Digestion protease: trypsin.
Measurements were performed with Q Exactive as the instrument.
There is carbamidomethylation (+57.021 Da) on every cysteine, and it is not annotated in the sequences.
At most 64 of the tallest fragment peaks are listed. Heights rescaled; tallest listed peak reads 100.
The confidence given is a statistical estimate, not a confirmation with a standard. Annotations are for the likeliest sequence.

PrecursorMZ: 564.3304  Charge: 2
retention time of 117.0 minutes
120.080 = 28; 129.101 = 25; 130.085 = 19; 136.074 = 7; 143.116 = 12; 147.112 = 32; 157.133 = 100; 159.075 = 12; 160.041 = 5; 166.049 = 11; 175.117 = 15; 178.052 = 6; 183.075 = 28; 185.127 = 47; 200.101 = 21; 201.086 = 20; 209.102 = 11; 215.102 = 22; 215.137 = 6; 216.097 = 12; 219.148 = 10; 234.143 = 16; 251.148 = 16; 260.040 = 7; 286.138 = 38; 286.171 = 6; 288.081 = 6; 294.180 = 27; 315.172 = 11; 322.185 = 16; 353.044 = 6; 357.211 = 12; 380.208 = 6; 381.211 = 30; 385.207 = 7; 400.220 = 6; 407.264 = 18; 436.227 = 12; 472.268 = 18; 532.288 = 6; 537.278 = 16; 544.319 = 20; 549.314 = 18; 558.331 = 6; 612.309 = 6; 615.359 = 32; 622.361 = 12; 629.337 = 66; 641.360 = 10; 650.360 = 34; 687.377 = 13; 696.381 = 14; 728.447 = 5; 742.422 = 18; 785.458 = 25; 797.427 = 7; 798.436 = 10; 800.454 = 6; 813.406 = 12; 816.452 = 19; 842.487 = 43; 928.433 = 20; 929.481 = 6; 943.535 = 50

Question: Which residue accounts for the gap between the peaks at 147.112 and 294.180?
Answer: For a gap of 147.068, the match is phenylalanine (F), with residue mass 147.068.

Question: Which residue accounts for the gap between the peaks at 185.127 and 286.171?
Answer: It works out to 101.044, which fits threonine (T) (residue mass 101.048).

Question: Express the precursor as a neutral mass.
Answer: Evaluating 2 × (m/z − 1.00728) gives 1126.646 Da.

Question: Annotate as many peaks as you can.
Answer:
| m/z | ion |
|---|---|
| 120.080 | F immonium |
| 129.101 | y1-H2O |
| 130.085 | y1-NH3 |
| 147.112 | y1 |
| 157.133 | a2 |
| 159.075 | internal TG |
| 185.127 | b2 |
| 209.102 | internal AH |
| 215.137 | internal LT |
| 216.097 | internal TGG |
| 251.148 | internal HL |
| 286.171 | b3 |
| 294.180 | y2 |
| 322.185 | internal IAH |
| 400.220 | b5 |
| 407.264 | y3 |
| 472.268 | y9 2+ |
| 544.319 | y4 |
| 615.359 | y5 |
| 728.447 | y6 |
| 785.458 | y7 |
| 842.487 | y8 |
| 943.535 | y9 |

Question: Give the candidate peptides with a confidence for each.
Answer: ALTGGIAHLFK
Posterior probability: 0.99